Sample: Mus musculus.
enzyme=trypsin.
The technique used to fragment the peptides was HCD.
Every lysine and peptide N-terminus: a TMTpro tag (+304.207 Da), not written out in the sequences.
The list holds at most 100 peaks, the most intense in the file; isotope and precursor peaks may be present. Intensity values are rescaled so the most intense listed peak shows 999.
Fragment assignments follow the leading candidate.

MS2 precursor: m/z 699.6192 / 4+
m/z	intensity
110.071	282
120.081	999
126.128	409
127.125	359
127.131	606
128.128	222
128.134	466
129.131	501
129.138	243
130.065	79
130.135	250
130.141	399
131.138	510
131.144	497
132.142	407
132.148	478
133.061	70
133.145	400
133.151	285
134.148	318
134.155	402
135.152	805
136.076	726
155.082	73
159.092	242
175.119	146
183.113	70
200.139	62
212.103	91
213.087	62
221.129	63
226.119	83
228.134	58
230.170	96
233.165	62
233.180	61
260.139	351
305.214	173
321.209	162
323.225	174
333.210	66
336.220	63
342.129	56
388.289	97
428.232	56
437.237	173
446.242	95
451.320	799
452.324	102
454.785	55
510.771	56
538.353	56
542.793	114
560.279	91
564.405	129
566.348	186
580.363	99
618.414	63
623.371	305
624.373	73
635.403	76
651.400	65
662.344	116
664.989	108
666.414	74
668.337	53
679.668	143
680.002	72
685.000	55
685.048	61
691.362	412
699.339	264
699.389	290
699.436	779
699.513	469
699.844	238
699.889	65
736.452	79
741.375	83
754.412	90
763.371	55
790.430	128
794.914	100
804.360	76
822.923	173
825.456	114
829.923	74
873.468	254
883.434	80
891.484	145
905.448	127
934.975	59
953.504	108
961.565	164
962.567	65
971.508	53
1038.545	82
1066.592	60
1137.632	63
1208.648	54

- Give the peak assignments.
  451.320 (y1 +K); 566.348 (y2 +D); 623.371 (y3 +G); 754.412 (y4 +M); 825.456 (y5 +A); 953.504 (y6 +Q); 1066.592 (y7 +I); 1137.632 (y8 +A); 822.923 (y13^2); 691.362 (b4); 790.430 (b5 +V); 891.484 (b6 +T); 1038.545 (b7 +F); 1208.648 (b9 +IG); 829.923 (b13^2); 873.468 (b6-H2O); 155.082 (int GP); 213.087 (int PD); 110.071 (immonium H); 120.081 (immonium F); 305.214 (tag ion); 126.128 (tag reporter); 127.125 (tag reporter); 127.131 (tag reporter); 128.128 (tag reporter); 128.134 (tag reporter); 129.131 (tag reporter); 129.138 (tag reporter); 130.135 (tag reporter); 130.141 (tag reporter); 131.138 (tag reporter); 131.144 (tag reporter); 132.142 (tag reporter); 132.148 (tag reporter); 133.145 (tag reporter); 133.151 (tag reporter); 134.148 (tag reporter); 134.155 (tag reporter); 135.152 (tag reporter); 452.324 (y1 iso1); 624.373 (y3 iso1)

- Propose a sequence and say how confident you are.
  AAEDVTFIGPDTHAIQAMGDK (0.99)

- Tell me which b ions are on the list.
  b4, b5, b6, b7, b9 and b13.